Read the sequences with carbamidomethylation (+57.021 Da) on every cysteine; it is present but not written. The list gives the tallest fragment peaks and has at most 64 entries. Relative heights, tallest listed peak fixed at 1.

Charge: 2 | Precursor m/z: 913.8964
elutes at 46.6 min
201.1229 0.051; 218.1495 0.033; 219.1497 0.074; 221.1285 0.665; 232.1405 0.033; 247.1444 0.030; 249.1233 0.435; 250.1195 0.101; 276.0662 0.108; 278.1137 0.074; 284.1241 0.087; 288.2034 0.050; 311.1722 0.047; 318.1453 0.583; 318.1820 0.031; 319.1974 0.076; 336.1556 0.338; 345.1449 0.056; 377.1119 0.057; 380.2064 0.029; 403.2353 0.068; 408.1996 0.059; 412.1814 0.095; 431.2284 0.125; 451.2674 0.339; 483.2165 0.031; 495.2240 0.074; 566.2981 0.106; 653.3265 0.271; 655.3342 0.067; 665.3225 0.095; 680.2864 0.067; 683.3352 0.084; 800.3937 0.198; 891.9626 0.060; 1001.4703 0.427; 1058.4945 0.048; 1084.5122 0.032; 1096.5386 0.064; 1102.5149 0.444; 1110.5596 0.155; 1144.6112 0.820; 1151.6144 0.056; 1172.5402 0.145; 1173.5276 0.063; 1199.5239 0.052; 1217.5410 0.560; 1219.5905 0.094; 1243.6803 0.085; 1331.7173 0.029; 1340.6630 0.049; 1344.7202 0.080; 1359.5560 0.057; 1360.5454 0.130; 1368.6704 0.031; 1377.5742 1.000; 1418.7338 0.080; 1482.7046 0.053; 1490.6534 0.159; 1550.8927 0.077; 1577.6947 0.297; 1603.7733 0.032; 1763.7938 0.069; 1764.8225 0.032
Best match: TFSICDTSNFSDYIR picked at isotope +1, fairly high, 90%
Mods: only the fixed ones | Formula: C79H116N20O28S | Bond coverage: 11 of 14 | Protein match: Ubiquitin-like modifier-activating enzyme 1 (UBA1, P22314) | Location: 274-288
Interpreted peaks: 201.1229 = internal SI | 221.1285 = a2 | 249.1233 = b2 | 276.0662 = internal CD | 288.2034 = y2 | 318.1453 = b3-H2O | 336.1556 = b3 | 377.1119 = internal CDT | 431.2284 = b4-H2O | 451.2674 = y3 | 566.2981 = y4 | 653.3265 = y5 | 680.2864 = y11-H2O²⁺ | 800.3937 = y6 | 1001.4703 = y8 | 1084.5122 = y9-H2O | 1102.5149 = y9 | 1199.5239 = y10-H2O | 1217.5410 = y10 | 1359.5560 = y11-H2O | 1360.5454 = y11-NH3 | 1377.5742 = y11 | 1490.6534 = y12 | 1577.6947 = y13

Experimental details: The sample was sourced from Homo sapiens. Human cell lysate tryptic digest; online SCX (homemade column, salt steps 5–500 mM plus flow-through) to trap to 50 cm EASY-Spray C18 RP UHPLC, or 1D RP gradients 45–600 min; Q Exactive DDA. Sample details: run type: fraction series; material: cell lysate tryptic digest; method: 2D SCX-RP UHPLC-MS/MS, short gradients; fraction: SCX 20 mM salt step. Acquired with HCD fragmentation.